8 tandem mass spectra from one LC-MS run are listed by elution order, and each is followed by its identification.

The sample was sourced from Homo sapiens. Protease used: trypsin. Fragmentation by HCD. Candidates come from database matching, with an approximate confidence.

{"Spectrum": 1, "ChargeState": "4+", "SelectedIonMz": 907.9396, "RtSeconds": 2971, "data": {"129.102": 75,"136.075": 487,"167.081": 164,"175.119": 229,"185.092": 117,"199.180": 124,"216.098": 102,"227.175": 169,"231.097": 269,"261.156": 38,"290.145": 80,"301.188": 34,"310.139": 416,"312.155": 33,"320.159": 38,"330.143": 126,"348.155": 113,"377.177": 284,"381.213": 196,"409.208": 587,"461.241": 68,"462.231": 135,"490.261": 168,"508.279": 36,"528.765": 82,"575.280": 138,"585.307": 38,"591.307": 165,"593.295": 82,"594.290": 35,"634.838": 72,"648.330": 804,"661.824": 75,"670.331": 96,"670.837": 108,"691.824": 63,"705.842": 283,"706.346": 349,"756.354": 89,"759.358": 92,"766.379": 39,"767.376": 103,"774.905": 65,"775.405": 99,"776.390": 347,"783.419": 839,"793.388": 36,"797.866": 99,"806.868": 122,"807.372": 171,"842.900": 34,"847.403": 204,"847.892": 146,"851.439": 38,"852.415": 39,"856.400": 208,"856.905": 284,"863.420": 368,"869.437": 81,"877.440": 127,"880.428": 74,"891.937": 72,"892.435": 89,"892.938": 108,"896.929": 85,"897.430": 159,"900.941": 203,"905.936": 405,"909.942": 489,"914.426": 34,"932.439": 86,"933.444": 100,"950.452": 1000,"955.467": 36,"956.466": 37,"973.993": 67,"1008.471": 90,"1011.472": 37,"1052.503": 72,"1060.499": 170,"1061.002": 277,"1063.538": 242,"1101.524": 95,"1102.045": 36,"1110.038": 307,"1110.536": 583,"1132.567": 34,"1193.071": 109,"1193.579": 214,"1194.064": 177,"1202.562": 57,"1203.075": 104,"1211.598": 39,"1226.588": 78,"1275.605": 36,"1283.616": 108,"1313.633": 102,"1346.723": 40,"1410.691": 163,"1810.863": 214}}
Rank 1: KKSEEYSVTNTDETVVPPDVPSYLSSQGTLSDR 99%
Ions assigned: 129.10 = b2^2, 136.08 = Y immonium, 167.08 = int. PS-18, 175.12 = y1, 185.09 = int. PS, 216.10 = int. TN, 231.10 = int. ET, 290.15 = y2, 310.14 = int. PPD, 312.16 = int. PDV, 330.14 = int. PSY-18, 348.16 = int. PSY, 377.18 = y3, 409.21 = int. VPPD, 461.24 = int. PSYL, 490.26 = y4, 575.28 = b10-17^2, 591.31 = y5, 593.30 = int. PPDVPS, 648.33 = y6, 691.82 = b12^2, 705.84 = y13^2, 706.35 = y13^2 13C, 756.35 = b13^2, 759.36 = y7-17, 776.39 = y7, 797.87 = b14-18^2, 806.87 = b14^2, 807.37 = b14^2 13C, 847.40 = b15-18^2, 847.89 = b15-17^2, 852.42 = b7, 856.40 = b15^2, 856.91 = b15^2 13C, 863.42 = y8, 896.93 = b16-18^2, 897.43 = b16-17^2, 900.94 = y17-18^2, 905.94 = b16^2, 909.94 = y17^2, 932.44 = y9-18, 933.44 = y9-18 13C, 950.45 = y9, 1060.50 = b19^2, 1061.00 = b19^2 13C, 1063.54 = y10, 1101.52 = b20-17^2, 1110.04 = b20^2, 1110.54 = b20^2 13C, 1193.07 = b22-18^2, 1193.58 = b22-17^2, 1226.59 = y11, 1283.62 = b23^2, 1313.63 = y12, 1410.69 = y13, 1810.86 = b16

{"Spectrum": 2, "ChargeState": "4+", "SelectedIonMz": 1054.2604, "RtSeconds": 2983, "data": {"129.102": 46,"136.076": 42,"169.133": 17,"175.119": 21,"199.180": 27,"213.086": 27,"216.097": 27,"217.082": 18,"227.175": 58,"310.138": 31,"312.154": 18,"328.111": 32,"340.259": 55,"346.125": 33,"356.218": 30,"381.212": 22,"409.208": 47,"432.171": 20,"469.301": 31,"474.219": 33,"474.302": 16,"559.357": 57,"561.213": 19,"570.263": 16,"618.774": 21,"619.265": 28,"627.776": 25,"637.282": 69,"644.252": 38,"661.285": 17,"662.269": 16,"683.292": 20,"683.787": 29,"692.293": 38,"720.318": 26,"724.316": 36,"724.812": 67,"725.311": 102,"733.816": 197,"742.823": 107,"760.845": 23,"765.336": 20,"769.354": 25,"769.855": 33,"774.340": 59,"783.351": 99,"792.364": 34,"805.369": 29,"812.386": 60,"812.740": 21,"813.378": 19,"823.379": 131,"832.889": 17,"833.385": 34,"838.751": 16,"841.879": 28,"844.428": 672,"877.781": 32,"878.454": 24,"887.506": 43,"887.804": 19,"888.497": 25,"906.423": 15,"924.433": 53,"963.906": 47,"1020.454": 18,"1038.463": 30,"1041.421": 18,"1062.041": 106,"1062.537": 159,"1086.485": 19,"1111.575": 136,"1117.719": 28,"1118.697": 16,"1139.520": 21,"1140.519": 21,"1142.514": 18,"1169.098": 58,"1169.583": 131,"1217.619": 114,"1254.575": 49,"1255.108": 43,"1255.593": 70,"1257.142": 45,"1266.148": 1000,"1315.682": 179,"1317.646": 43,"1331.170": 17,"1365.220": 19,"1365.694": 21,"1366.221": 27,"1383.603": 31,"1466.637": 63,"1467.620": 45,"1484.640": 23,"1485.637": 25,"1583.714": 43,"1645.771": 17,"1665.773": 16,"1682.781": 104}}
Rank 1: KSEEYSVTNTDETVVPPDVPSYLSSQGTLSDRQETVVR selected as M+1 90%
Ions assigned: 136.08 = Y immonium, 175.12 = y1, 213.09 = int. PD, 216.10 = int. TN, 217.08 = int. SE, 310.14 = b5-18^2, 312.15 = int. PDV, 328.11 = int. SEE-18, 346.13 = int. SEE, 409.21 = int. VPPD, 432.17 = int. TNTD, 474.22 = b4, 474.30 = y4, 570.26 = b10^2, 618.77 = b11-18^2, 619.27 = b5-18, 627.78 = b11^2, 637.28 = b5, 683.29 = b12-18^2, 683.79 = b12-17^2, 692.29 = b12^2, 724.32 = b6, 733.82 = b13-18^2, 742.82 = b13^2, 783.35 = b14-18^2, 792.36 = b14^2, 805.37 = b7-18, 823.38 = b7, 832.89 = b15-18^2, 833.39 = b15-17^2, 841.88 = b15^2, 844.43 = y23^3, 887.51 = y7, 906.42 = b8-18, 924.43 = b8, 1020.45 = b9-18, 1038.46 = b9, 1062.04 = y19^2, 1062.54 = y19^2 13C, 1111.58 = y20^2, 1139.52 = b10, 1140.52 = b10 13C, 1169.10 = y21^2, 1217.62 = y22^2, 1257.14 = y23-18^2, 1266.15 = y23^2, 1315.68 = y24^2, 1365.22 = y25^2, 1383.60 = b12, 1466.64 = b13-18, 1467.62 = b13-17, 1484.64 = b13, 1485.64 = b13 13C, 1583.71 = b14, 1665.77 = b15-17, 1682.78 = b15

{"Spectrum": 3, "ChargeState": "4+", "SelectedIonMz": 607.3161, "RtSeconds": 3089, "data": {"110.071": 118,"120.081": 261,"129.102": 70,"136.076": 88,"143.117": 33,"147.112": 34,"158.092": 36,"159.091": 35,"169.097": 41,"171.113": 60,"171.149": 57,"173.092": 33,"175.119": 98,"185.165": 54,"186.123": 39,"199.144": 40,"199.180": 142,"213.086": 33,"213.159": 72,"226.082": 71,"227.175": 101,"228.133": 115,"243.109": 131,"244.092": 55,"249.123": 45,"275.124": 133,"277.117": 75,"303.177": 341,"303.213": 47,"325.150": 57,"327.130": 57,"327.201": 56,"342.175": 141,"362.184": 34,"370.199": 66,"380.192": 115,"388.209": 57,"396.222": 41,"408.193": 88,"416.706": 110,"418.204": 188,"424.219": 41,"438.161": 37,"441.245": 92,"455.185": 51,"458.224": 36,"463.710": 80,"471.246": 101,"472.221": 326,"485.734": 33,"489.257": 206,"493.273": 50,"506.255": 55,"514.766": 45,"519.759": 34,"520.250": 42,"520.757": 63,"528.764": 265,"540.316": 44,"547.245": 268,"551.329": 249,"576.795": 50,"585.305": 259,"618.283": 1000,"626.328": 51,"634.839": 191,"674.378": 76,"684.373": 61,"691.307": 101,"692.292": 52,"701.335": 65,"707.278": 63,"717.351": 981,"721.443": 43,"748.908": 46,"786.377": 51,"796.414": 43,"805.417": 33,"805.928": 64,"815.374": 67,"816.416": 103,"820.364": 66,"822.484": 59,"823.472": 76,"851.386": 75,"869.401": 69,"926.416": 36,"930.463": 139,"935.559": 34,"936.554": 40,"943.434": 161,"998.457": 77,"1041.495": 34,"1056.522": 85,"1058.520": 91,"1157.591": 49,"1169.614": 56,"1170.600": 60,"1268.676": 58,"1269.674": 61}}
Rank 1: HHLTPDNQLLVVQNVVAEDAGR selected as M+1 90%
Ions assigned: 110.07 = H immonium, 143.12 = int. VA-28, 158.09 = y1-17, 171.11 = int. VA, 171.15 = int. VV-28, 175.12 = y1, 185.17 = int. LV-28, 199.14 = int. VV, 199.18 = int. LL-28, 213.09 = int. PD, 213.16 = int. LV, 227.18 = int. LL, 228.13 = int. VQ, 243.11 = int. NQ, 244.09 = int. DAG, 275.12 = b2, 303.18 = y3, 327.13 = int. PDN, 327.20 = int. VVQ, 342.18 = int. VQN, 370.20 = b3-18, 388.21 = b3, 408.19 = b7^2, 418.20 = y4, 441.25 = int. VVQN, 455.19 = int. PDNQ, 463.71 = b8-17^2, 471.25 = b4-18, 472.22 = b8^2, 489.26 = b4, 519.76 = b9-18^2, 520.25 = b9-17^2, 520.76 = y10-18^2, 528.76 = b9^2, 547.25 = y5, 576.80 = b10-17^2, 585.31 = b10^2, 618.28 = y6, 626.33 = b11-17^2, 634.84 = b11^2, 684.37 = b12^2, 701.34 = b6, 717.35 = y7, 796.41 = b14-18^2, 805.42 = b14^2, 815.37 = b7, 816.42 = y8, 926.42 = b8-17, 930.46 = y9, 943.43 = b8, 1041.50 = y10-17, 1056.52 = b9, 1058.52 = y10, 1157.59 = y11, 1169.61 = b10, 1268.68 = b11, 1269.67 = b11 13C

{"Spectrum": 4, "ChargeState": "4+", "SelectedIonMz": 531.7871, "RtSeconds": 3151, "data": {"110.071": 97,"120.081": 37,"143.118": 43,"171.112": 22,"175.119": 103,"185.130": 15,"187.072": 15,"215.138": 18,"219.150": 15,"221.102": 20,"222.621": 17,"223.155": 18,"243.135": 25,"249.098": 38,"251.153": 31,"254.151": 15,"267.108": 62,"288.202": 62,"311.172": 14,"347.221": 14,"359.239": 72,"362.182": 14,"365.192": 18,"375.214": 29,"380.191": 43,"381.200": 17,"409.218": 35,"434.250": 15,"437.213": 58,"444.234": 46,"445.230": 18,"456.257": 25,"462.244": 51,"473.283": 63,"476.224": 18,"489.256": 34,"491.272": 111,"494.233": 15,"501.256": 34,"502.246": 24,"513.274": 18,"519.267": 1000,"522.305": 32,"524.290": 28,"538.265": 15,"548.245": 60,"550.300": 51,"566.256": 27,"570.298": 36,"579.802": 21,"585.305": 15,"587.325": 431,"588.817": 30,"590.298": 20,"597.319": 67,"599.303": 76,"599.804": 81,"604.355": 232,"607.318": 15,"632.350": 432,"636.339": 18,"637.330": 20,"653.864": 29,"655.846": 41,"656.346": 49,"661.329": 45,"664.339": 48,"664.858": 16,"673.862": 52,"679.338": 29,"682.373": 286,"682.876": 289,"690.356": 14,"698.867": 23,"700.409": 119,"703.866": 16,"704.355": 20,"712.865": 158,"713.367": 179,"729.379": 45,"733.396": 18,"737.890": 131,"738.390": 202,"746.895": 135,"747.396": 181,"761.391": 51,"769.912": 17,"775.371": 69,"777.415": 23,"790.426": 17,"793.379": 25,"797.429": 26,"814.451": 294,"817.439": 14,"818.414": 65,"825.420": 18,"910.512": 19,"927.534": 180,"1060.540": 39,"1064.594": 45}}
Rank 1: RAFSGLEGLEHLNLGGNAIR 99%
Ions assigned: 110.07 = H immonium, 120.08 = F immonium, 143.12 = int. GL-28, 171.11 = int. GL, 175.12 = y1, 185.13 = int. AI, 187.07 = int. EG, 215.14 = int. LE-28, 222.62 = b4-18^2, 243.14 = int. LE, 249.10 = int. EH-18, 267.11 = int. EH, 288.20 = y2, 347.22 = a3, 359.24 = y3, 362.18 = int. LEH-18, 365.19 = int. HLN, 375.21 = b3, 380.19 = int. LEH, 381.20 = b7^2, 434.25 = a4, 437.21 = int. GLEH, 444.23 = b4-18, 456.26 = y4-17, 462.24 = b4, 473.28 = y4, 491.27 = a5, 494.23 = int. EHLN, 501.26 = b5-18, 513.27 = b14^3, 519.27 = b5, 524.29 = y10-17^2, 570.30 = y6-17, 587.33 = y6, 590.30 = b11-18^2, 597.32 = y11^2, 599.30 = b11^2, 599.80 = b11^2 13C, 604.36 = a6, 632.35 = b6, 653.86 = y12^2, 655.85 = b12^2, 656.35 = b12^2 13C, 673.86 = y13-17^2, 682.37 = y13^2, 682.88 = y13^2 13C, 700.41 = y7, 703.87 = b13-18^2, 704.36 = b13-17^2, 712.87 = b13^2, 713.37 = b13^2 13C, 733.40 = a7, 737.89 = y14-18^2, 738.39 = y14-18^2 13C, 746.90 = y14^2, 747.40 = y14^2 13C, 761.39 = b7, 797.43 = y8-17, 814.45 = y8, 818.41 = b8, 910.51 = y9-17, 927.53 = y9, 1060.54 = b10, 1064.59 = y10

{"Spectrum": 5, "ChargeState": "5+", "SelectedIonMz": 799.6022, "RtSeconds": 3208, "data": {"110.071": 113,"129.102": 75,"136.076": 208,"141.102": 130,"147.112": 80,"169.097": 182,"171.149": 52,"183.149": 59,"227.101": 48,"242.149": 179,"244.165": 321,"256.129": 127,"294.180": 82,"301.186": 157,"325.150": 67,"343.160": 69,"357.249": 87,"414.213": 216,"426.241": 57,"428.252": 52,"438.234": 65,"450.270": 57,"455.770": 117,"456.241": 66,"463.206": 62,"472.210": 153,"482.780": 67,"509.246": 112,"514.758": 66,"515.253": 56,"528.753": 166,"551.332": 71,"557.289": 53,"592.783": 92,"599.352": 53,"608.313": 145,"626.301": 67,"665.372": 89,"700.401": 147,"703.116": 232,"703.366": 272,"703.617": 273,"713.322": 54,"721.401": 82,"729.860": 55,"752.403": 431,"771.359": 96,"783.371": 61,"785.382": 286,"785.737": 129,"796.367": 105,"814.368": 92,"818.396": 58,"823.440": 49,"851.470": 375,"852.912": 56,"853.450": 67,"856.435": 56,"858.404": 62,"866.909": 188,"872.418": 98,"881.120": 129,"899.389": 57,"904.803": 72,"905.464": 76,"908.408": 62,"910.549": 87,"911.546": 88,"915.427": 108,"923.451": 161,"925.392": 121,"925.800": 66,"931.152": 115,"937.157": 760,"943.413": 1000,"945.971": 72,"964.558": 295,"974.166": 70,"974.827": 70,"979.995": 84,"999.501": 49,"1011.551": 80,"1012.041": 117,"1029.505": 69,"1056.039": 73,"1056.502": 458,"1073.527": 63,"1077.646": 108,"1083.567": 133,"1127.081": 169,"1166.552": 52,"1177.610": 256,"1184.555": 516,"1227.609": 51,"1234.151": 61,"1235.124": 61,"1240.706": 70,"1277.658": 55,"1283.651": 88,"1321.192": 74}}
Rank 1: LYHPDSTELQPASSLTSGSPERAEAQYLLVSNGHLPK selected as M+1 90%
Ions assigned: 110.07 = H immonium, 129.10 = y1-18, 136.08 = Y immonium, 141.10 = int. PA-28, 147.11 = y1, 169.10 = int. PA, 227.10 = int. PE, 242.15 = int. LQ, 244.17 = y2, 256.13 = int. PAS, 343.16 = int. PASS, 357.25 = y3, 414.21 = b3, 426.24 = y8^2, 456.24 = int. PASSL, 463.21 = b8-18^2, 472.21 = b8^2, 482.78 = y9^2, 528.75 = b9^2, 551.33 = y5, 557.29 = int. PASSLT, 592.78 = b10^2, 626.30 = b5, 665.37 = y6, 713.32 = b6, 752.40 = y7, 785.38 = b22^3, 796.37 = b7-18, 814.37 = b7, 851.47 = y8, 881.12 = y25^3, 904.80 = y26^3, 925.39 = b8-18, 937.16 = y27^3, 943.41 = b8, 964.56 = y9, 1011.55 = y18^2, 1056.50 = b9, 1077.65 = y10, 1083.57 = y20^2, 1127.08 = y21^2, 1166.55 = b10-18, 1177.61 = y22^2, 1184.56 = b10, 1234.15 = y23^2, 1240.71 = y11, 1277.66 = y24^2, 1321.19 = y25^2

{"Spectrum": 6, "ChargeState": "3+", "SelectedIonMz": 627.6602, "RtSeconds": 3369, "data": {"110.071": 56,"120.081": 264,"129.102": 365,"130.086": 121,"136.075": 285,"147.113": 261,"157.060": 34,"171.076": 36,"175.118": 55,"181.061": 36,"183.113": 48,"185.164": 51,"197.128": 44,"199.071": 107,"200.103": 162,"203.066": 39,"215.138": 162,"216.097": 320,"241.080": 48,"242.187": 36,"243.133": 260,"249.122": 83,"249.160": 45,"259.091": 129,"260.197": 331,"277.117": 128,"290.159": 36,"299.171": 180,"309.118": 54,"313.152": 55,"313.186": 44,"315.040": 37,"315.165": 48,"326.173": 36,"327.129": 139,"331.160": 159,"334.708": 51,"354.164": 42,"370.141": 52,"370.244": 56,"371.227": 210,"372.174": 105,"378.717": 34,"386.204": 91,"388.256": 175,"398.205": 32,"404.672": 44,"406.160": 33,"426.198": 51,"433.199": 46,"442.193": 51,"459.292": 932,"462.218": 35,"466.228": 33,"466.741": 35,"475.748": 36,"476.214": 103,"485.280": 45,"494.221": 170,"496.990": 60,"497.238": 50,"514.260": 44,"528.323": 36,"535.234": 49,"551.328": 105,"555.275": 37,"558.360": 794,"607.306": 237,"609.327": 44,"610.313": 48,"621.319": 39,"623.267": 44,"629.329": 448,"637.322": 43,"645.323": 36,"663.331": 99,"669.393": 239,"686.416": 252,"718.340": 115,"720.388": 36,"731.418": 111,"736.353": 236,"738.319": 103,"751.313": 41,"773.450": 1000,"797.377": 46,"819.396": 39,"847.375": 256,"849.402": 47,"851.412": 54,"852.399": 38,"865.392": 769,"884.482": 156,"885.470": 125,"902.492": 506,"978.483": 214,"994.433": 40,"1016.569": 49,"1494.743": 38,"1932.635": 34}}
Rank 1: SDKYIEELESQVAQLK selected as M+1 90%
Ions assigned: 129.10 = y1-18, 130.09 = y1-17, 136.08 = Y immonium, 147.11 = y1, 200.10 = int. AQ, 203.07 = b2, 215.14 = int. IE-28, 216.10 = int. SQ, 241.08 = int. EE-18, 242.19 = y2-18, 243.13 = int. IE, 259.09 = int. EE, 260.20 = y2, 299.17 = int. QVA, 313.15 = b3-18, 313.19 = int. AQL, 315.17 = int. SQV, 331.16 = b3, 354.16 = int. IEE-18, 370.24 = y3-18, 371.23 = y3-17, 372.17 = int. IEE, 378.72 = y7-17^2, 386.20 = int. SQVA, 388.26 = y3, 433.20 = b7^2, 459.29 = y4, 466.23 = a4, 476.21 = b4-18, 494.22 = b4, 558.36 = y5, 607.31 = b5, 621.32 = p-18^3, 669.39 = y6-17, 686.42 = y6, 718.34 = b6-18, 736.35 = b6, 773.45 = y7, 847.38 = b7-18, 865.39 = b7, 884.48 = y8-18, 885.47 = y8-17, 902.49 = y8, 978.48 = b8

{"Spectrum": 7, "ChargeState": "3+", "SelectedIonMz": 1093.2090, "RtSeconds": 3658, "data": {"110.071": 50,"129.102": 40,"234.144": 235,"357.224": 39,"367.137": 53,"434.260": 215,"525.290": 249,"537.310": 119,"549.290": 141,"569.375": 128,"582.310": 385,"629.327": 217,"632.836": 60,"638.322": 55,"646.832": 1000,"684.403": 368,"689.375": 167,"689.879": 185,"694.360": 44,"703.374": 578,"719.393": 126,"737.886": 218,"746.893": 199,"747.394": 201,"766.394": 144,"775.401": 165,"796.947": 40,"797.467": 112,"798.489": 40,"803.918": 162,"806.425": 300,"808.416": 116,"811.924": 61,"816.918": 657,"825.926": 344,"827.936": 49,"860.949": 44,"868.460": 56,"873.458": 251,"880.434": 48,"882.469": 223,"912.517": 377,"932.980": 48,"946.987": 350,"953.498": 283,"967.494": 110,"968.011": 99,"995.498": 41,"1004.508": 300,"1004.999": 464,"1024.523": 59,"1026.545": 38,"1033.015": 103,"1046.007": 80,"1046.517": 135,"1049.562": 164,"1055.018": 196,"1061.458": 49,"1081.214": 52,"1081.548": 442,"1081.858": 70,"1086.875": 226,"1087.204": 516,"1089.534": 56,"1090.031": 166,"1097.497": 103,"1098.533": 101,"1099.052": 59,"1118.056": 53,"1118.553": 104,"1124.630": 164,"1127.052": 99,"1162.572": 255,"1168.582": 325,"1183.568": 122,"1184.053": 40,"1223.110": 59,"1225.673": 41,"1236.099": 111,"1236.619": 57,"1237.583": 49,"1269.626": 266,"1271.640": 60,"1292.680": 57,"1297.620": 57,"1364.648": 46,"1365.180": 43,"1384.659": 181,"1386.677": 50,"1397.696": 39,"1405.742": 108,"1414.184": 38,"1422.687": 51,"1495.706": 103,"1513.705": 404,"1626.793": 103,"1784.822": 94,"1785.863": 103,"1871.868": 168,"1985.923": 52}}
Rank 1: SLRVLDLDHNEISGTIEDTSGAFSGLDSLSK selected as M+1 90%
Ions assigned: 110.07 = H immonium, 129.10 = y1-18, 234.14 = y2, 357.22 = b3, 367.14 = int. DHN, 434.26 = y4, 525.29 = b9^2, 549.29 = y5, 569.38 = b5, 582.31 = b10^2, 638.32 = b11-17^2, 646.83 = b11^2, 684.40 = b6, 694.36 = b12-18^2, 703.37 = b12^2, 719.39 = y7, 737.89 = b13-18^2, 746.89 = b13^2, 747.39 = b13^2 13C, 766.39 = b14-18^2, 775.40 = b14^2, 806.43 = y8, 816.92 = b15-18^2, 825.93 = b15^2, 873.46 = b16-18^2, 882.47 = b16^2, 912.52 = b8, 946.99 = b17^2, 953.50 = y9, 995.50 = b18-18^2, 1004.51 = b18^2, 1024.52 = y10, 1046.01 = b19-18^2, 1046.52 = b19-17^2, 1049.56 = b9, 1055.02 = b19^2, 1081.55 = y11, 1086.88 = p-18^3, 1087.20 = p-17^3, 1089.53 = b20-18^2, 1090.03 = b20-17^2, 1098.53 = b20^2, 1118.06 = b21-18^2, 1118.55 = b21-18^2 13C, 1127.05 = b21^2, 1162.57 = b22^2, 1168.58 = y12, 1236.10 = b23^2, 1269.63 = y13, 1384.66 = y14, 1405.74 = b12, 1495.71 = y15-18, 1513.71 = y15, 1626.79 = y16, 1871.87 = y19

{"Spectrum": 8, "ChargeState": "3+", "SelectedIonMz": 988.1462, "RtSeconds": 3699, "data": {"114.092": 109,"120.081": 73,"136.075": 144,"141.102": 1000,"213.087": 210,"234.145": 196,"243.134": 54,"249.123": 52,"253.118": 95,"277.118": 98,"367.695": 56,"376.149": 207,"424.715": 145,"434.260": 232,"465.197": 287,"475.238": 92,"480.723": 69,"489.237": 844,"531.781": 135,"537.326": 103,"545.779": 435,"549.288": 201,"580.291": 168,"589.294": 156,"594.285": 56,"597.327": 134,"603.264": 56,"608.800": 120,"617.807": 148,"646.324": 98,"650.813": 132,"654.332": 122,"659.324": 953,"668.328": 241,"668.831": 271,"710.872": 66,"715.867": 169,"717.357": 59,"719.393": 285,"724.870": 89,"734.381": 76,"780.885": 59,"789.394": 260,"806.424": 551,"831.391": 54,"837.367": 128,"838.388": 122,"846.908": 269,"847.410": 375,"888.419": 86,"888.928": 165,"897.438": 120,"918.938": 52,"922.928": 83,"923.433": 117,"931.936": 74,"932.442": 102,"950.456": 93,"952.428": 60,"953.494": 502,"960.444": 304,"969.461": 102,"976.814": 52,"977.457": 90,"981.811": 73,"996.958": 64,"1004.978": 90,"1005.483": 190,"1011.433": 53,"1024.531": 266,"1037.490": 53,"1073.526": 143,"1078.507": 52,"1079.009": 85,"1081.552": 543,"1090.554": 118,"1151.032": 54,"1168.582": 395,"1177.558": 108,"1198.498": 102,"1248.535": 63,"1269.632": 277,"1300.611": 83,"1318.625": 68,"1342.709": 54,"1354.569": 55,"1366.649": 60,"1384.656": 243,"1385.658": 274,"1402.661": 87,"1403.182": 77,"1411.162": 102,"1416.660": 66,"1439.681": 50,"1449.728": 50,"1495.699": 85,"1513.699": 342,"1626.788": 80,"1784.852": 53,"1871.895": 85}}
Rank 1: (+42.01)-VLDLDHNEISGTIEDTSGAFSGLDSLSK 90%
Ions assigned: 114.09 = a1, 120.08 = F immonium, 234.15 = y2, 243.13 = int. EI, 434.26 = y4, 480.72 = b8-18^2, 549.29 = y5, 580.29 = b5-18, 717.36 = b6-18, 719.39 = y7, 780.89 = b14-18^2, 789.39 = y8-17, 806.42 = y8, 831.39 = b7-18, 838.39 = b15-18^2, 932.44 = b17-18^2, 953.49 = y9, 960.44 = b8-18, 996.96 = b19-17^2, 1024.53 = y10, 1073.53 = b9-18, 1079.01 = b20^2, 1081.55 = y11, 1151.03 = b22^2, 1168.58 = y12, 1269.63 = y13, 1318.63 = b12-18, 1366.65 = y14-18, 1384.66 = y14, 1385.66 = y14 13C, 1402.66 = y27-17^2, 1411.16 = y27^2, 1449.73 = b13, 1495.70 = y15-18, 1513.70 = y15, 1626.79 = y16, 1784.85 = y18, 1871.90 = y19